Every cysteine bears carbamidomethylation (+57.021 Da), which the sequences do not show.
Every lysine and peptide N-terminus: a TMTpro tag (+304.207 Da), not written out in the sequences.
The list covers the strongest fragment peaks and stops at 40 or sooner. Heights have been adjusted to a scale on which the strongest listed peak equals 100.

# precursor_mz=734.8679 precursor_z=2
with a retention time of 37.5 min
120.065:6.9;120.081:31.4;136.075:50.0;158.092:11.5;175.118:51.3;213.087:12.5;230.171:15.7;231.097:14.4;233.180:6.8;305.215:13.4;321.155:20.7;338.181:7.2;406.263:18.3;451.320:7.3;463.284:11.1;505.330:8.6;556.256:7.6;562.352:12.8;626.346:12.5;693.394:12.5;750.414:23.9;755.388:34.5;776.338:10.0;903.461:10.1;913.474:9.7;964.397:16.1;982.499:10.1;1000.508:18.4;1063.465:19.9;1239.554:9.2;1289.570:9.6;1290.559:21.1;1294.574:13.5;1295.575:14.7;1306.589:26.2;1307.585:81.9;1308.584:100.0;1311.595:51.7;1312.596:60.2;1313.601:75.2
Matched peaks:
175.118,y1
136.075,Y immonium
750.414,b5
321.155,y2-NH3
1063.465,y9
1000.508,b7
406.263,b1
964.397,y8
305.215,whole tag
562.352,b3
693.394,b4
158.092,y1-NH3
982.499,b7-H2O
776.338,y6
913.474,b6
505.330,b2
556.256,y4
338.181,y2
Likeliest peptide: TVGMGYSMYR
Estimated probability: 0.99
Not ruled out: none in contention
Modifications: only the fixed ones
Chemical formula: C58[13C]7H102N14[15N]2O18S2
Error: +2.6 ppm
Bond coverage: 9 of 9
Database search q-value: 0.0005
Species: Homo sapiens
Termini: one end was not made by the enzyme
Residues whose order the peaks leave open: none

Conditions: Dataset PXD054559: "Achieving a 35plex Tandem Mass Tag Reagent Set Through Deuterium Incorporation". Sample origin: Homo sapiens. Sample details: material: cells. Enzyme used for proteolysis: trypsin. How were the ions fragmented? By HCD.